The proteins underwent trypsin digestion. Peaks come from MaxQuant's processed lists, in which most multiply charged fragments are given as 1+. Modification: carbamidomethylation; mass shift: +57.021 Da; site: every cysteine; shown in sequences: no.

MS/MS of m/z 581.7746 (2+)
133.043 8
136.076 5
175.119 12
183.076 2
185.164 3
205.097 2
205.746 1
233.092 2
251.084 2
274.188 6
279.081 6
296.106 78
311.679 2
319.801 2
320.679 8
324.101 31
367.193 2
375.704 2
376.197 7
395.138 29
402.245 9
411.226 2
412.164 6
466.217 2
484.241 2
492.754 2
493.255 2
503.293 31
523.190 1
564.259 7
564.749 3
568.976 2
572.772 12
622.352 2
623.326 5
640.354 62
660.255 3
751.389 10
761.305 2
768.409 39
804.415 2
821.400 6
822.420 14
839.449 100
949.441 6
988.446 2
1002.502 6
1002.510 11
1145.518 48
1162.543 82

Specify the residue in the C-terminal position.
That is arginine (R).

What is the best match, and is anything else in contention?
CYAQHTQVR
Assignment confidence: high, 99%

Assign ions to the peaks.
- a1, 133.043
- imm. Y, 136.076
- y1, 175.119
- y2, 274.188
- a2, 296.106
- y5-H2O++, 311.679
- y5++, 320.679
- b2, 324.101
- y6-H2O++, 375.704
- y6-NH3++, 376.197
- b3, 395.138
- y3, 402.245
- y7-H2O++, 411.226
- y8-H2O++, 492.754
- y4, 503.293
- p-H2O++, 572.772
- y5-NH3, 623.326
- y5, 640.354
- b5, 660.255
- y6-NH3, 751.389
- b6, 761.305
- y6, 768.409
- y7-NH3, 822.420
- y7, 839.449
- y8, 1002.510
- p, 1162.543

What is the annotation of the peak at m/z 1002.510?
The signal at m/z 1002.510 is annotated y8: the last 8 residues (YAQHTQVR), charge 1+.